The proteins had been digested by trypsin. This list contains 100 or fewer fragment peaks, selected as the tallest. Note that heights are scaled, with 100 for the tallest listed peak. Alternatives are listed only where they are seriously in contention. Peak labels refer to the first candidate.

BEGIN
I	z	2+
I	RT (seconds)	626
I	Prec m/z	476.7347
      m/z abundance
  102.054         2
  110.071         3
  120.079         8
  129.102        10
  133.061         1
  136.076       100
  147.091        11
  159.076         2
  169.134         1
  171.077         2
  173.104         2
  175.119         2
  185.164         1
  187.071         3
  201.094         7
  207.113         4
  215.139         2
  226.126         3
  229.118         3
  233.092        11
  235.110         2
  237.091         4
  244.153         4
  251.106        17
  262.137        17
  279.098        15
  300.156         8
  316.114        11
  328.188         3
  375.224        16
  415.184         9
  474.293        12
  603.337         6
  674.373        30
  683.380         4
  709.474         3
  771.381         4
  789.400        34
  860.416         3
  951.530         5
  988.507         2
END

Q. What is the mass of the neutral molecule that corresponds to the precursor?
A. 951.455 Da, the result of (m/z minus 1.00728) times 2.

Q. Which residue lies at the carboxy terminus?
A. K = lysine.

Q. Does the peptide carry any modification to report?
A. Modifications to report: none.

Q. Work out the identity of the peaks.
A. {"102.054": "Imm-E", "129.102": "y1-H2O", "136.076": "Imm-Y", "159.076": "internal-DA-CO", "187.071": "internal-DA", "229.118": "internal-EV", "251.106": "a2", "262.137": "y2", "279.098": "b2", "300.156": "internal-AEV", "316.114": "internal-DAE", "328.188": "internal-VLD", "375.224": "y3", "415.184": "internal-DAEV", "474.293": "y4", "603.337": "y5", "674.373": "y6", "789.400": "y7"}

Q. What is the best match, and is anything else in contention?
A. YDAEVLDK
Est. probability: 99%
Close rivals: none